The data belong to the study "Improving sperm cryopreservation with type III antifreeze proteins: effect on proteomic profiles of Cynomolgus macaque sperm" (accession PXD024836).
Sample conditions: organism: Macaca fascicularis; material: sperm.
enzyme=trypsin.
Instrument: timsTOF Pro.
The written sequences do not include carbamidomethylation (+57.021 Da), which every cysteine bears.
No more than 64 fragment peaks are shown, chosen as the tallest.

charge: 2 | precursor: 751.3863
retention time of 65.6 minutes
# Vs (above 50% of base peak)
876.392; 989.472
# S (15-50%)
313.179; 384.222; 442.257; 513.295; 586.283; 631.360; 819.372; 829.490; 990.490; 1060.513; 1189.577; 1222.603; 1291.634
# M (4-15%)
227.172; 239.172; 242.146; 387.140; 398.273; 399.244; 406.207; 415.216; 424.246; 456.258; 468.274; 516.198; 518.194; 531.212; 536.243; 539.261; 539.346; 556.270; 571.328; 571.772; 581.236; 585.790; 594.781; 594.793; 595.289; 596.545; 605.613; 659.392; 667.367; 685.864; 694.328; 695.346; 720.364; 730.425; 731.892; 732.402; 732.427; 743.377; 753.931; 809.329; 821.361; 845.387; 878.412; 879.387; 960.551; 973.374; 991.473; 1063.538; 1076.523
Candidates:
1. SILQALGPWMNSGK 90%
Formula: C67H108N18O19S | Share of listed intensity explained: 38% | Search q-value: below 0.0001 | Precursor neutral mass: 1500.758 Da
Fragment ions: 242.146 = int ALG; 424.246 = b4-18; 442.257 = b4; 513.295 = b5; 536.243 = y5; 585.790 = y11-18^2+; 586.283 = y11-17^2+; 594.793 = y11^2+; 819.372 = y7; 876.392 = y8; 989.472 = y9; 1060.513 = y10